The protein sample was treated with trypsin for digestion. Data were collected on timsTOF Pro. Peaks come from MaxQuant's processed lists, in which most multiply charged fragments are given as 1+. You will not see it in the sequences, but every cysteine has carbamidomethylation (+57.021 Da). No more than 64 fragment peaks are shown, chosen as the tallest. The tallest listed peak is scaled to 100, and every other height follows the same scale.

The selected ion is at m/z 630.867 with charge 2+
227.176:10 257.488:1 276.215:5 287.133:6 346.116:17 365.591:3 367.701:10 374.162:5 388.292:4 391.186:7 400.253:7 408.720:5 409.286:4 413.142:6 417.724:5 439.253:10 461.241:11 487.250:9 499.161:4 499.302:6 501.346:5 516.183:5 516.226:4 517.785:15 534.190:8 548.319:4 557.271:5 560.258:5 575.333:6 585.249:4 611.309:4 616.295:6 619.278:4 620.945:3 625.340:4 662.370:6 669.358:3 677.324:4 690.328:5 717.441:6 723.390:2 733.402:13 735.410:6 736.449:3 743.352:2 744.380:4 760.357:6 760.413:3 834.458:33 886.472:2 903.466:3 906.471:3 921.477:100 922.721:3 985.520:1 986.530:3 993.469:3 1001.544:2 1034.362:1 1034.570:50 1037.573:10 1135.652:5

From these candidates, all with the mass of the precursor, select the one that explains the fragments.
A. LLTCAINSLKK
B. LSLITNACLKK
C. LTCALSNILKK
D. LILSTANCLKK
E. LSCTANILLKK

(D)

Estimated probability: 99%
Peak annotations:
- 227.176: b2
- 287.133: int TAN
- 346.116: int ANC
- 388.292: y3
- 408.720: y7-H2O^2
- 409.286: b4-H2O
- 417.724: y7^2
- 461.241: y8^2
- 517.785: y9^2
- 548.319: y4
- 662.370: y5
- 733.402: y6
- 834.458: y7
- 903.466: y8-H2O
- 921.477: y8
- 986.530: b9
- 1034.570: y9